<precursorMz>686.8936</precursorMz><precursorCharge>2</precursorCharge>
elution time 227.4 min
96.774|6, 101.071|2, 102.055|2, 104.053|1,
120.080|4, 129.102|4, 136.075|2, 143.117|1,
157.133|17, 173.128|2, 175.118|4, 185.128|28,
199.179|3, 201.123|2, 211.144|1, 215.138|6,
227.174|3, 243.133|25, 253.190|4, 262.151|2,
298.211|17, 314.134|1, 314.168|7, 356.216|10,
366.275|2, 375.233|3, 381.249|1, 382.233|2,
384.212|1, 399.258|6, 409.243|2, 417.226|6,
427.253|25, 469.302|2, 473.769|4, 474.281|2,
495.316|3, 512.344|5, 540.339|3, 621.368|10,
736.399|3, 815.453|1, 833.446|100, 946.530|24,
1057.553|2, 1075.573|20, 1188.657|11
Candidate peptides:
1. ALLELPDFVLSR (99%)
Monoisotopic mass: 1371.7762 Da
Precursor mass error: -2.6 ppm
Share of listed intensity explained: 90%
Backbone bonds with an ion: 9 of 11
Fragment matches: 833.446 = y7, 185.128 = b2, 427.253 = b4, 243.133 = internal LE, 946.530 = y8, 1075.573 = y9, 298.211 = b3, 157.133 = a2, 1188.657 = y10, 621.368 = y5, 356.216 = internal LLE, 215.138 = internal LE-CO, 399.258 = a4, 417.226 = y7++, 512.344 = a5, 473.769 = y8++, 175.118 = y1, 120.080 = imm. F, 227.174 = internal LL, 540.339 = b5, 375.233 = y3, 199.179 = internal LL-CO, 736.399 = y6, 173.128 = internal LS-CO, 262.151 = y2, 409.243 = b4-H2O, 201.123 = internal LS, 1057.553 = y9-H2O, 102.055 = imm. E, 469.302 = internal LLEL, 211.144 = internal LP

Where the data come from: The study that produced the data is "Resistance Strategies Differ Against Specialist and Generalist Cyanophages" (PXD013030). Sample conditions: organism: Synechococcus; treatment: cyanophage infection. The proteins had been digested by trypsin. Mass spectrometer: Q Exactive. Fragmentation method: HCD.